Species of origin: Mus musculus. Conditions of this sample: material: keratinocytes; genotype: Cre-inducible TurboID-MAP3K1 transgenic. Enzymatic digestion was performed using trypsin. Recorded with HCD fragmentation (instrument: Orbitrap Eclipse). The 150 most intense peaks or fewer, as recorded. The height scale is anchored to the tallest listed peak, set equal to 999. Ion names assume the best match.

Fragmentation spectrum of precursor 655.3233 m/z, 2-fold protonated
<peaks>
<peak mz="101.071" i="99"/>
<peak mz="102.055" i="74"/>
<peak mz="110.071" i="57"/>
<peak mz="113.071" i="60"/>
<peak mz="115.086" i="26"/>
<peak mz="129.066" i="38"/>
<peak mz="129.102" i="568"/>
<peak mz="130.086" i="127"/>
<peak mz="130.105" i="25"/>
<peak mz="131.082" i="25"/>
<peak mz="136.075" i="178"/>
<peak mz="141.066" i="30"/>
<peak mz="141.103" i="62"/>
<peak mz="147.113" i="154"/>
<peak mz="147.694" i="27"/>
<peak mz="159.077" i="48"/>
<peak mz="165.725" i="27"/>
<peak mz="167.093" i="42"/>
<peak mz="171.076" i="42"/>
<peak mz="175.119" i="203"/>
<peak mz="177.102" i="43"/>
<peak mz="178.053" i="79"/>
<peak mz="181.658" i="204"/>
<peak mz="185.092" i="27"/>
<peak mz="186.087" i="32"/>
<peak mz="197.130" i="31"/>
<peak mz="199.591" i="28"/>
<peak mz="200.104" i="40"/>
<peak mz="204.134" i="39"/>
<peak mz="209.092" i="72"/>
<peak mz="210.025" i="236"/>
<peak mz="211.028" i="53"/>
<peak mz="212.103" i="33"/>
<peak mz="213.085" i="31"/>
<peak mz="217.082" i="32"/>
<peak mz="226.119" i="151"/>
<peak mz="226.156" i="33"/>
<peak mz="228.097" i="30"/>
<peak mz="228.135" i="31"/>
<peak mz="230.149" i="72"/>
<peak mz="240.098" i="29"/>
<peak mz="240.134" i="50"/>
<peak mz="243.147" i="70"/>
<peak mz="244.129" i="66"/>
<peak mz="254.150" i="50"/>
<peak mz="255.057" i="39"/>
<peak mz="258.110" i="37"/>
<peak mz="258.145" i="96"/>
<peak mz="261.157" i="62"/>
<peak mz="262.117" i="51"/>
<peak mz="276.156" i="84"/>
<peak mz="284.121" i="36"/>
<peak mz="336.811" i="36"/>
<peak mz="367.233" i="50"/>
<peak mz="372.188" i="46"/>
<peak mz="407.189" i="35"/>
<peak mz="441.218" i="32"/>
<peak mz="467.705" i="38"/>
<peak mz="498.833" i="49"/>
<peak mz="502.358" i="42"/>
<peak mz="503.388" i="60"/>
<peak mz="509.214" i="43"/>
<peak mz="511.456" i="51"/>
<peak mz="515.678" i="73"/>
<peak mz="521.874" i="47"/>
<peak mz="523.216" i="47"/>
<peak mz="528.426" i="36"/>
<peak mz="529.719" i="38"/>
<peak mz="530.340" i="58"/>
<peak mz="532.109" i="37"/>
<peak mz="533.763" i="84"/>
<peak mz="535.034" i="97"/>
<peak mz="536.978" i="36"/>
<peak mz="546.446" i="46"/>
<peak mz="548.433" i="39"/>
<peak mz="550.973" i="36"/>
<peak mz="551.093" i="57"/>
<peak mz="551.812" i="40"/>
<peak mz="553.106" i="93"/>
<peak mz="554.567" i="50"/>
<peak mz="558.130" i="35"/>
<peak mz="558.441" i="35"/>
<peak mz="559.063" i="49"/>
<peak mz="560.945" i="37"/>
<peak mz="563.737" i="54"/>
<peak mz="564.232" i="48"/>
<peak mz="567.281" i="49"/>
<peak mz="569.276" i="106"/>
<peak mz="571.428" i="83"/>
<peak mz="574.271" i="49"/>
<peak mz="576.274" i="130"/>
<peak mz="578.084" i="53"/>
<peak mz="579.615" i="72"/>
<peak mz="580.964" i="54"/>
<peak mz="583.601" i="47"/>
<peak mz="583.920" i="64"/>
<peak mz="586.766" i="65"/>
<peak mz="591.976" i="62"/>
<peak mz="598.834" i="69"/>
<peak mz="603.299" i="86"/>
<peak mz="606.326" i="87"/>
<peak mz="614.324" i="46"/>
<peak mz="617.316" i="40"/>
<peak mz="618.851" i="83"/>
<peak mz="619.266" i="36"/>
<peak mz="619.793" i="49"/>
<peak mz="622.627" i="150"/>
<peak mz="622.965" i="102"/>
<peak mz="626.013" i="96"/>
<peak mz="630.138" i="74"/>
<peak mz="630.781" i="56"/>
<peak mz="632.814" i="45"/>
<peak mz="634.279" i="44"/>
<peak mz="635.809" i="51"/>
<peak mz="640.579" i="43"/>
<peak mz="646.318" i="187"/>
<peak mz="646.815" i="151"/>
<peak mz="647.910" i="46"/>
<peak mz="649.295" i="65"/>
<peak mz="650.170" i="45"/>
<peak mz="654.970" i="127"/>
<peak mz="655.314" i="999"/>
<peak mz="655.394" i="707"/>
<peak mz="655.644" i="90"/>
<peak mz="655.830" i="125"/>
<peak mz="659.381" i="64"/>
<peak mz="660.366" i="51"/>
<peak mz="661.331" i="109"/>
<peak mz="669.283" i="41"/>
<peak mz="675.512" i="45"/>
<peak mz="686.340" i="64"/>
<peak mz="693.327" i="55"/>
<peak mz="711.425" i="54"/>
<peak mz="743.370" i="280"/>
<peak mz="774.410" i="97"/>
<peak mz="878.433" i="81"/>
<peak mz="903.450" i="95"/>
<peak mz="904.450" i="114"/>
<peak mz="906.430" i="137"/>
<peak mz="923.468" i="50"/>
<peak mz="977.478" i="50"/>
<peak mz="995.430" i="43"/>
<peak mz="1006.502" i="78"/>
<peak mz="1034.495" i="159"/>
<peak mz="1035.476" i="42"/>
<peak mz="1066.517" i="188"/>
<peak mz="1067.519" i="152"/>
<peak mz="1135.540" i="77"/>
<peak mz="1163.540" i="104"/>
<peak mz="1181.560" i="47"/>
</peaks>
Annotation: 147.113 -> y1+ +K, 276.156 -> y2+ +E, 567.281 -> y4+ +YQ, 614.324 -> b5+, 743.370 -> b6+ +E, 372.188 -> b6++, 906.430 -> b7+ +Y, 1034.495 -> b8+ +Q, 1163.540 -> b9+ +E, 129.102 -> y1-H2O+, 130.086 -> y1-NH3+, 258.145 -> y2-H2O+, 603.299 -> y9-NH3++, 878.433 -> a7+, 1006.502 -> a8+, 1135.540 -> a9+, 646.318 -> precursor-H2O++, 101.071 -> Imm-Q, 102.055 -> Imm-E, 136.075 -> Imm-Y, 130.105 -> y1-H2O+ isotope, 646.815 -> precursor-H2O++ isotope
ID: SLRAE[Carbamidomethyl]EYQEK (prob. 35%); else [Carbamidomethyl]-SLRAEEYQEK (prob. 20%); else something else (prob. 45%)
The fragments leave the site open.
Neutral mass: 1308.632 Da